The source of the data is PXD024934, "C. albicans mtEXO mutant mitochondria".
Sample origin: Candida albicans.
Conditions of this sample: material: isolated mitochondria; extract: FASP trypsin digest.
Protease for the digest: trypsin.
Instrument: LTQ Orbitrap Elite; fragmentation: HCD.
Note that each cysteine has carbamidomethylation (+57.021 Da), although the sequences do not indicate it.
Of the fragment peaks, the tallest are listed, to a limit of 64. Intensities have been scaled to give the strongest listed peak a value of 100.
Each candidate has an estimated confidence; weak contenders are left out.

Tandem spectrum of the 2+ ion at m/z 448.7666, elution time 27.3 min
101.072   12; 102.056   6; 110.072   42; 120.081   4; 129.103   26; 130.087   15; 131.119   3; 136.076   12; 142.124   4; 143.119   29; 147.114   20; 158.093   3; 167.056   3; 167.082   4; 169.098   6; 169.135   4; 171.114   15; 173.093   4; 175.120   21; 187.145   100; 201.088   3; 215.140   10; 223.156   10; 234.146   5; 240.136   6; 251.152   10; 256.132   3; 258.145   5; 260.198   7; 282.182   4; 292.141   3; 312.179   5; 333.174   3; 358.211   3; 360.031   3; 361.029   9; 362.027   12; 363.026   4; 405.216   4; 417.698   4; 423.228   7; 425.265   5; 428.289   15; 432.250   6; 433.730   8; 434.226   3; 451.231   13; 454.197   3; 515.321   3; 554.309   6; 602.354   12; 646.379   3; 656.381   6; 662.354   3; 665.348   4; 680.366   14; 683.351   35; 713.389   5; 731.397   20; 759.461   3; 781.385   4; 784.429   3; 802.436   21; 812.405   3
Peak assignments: y_1+ +K at 147.11 | y_2+ +S at 234.15 | y_4+ +PT at 432.25 | y_6+ +LT at 646.38 | y_7+ +L at 759.46 | b_2+ +HL at 251.15 | y_1-H2O+ at 129.10 | y_1-NH3+ at 130.09 | y_5-H2O++ at 258.15 | a_2+ at 223.16 | imm. H at 110.07
What it could be:
  HLLTPTSK (confidence 95%)
PTMs: none | Formula: C40H69N11O12 | Precursor mass error: +6.6 ppm | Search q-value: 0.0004 | Protein match: Enoyl reductase (ER) domain-containing protein (CAALFM_C204480WA, A0A1D8PH67) | Protein positions: 175-182 | Species: Candida albicans | Measured neutral mass: 895.519 Da | Residues the ladder does not order: L3-T4, P5-T6